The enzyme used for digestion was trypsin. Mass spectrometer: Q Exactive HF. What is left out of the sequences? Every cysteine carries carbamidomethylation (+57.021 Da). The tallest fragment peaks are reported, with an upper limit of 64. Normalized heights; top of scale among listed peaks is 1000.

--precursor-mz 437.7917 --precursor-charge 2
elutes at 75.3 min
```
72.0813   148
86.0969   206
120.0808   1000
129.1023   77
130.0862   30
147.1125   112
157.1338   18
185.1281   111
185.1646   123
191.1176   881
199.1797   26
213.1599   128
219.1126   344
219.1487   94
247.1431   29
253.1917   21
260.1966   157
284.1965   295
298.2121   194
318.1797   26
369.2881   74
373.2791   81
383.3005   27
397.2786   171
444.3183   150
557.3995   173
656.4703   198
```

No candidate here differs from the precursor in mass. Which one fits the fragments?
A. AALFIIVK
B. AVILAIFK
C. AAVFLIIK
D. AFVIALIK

Candidate D: AFVIALIK. The number of matched b and y ions is 1 for A, 3 for B, 3 for C and 8 for D.

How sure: 99%
What each peak is: 147.11 y1 | 260.20 y2 | 373.28 y3 | 444.32 y4 | 557.40 y5 | 656.47 y6 | 219.11 b2 | 318.18 b3 | 129.10 y1-H2O | 130.09 y1-NH3 | 191.12 a2 | 157.13 internal-IA-CO | 185.13 internal-IA | 185.16 internal-VI-CO | 213.16 internal-VI | 219.15 internal-FV-CO | 247.14 internal-FV | 284.20 internal-VIA | 298.21 internal-IAL | 397.28 internal-VIAL | 72.08 immonium V | 86.10 immonium L/I | 120.08 immonium F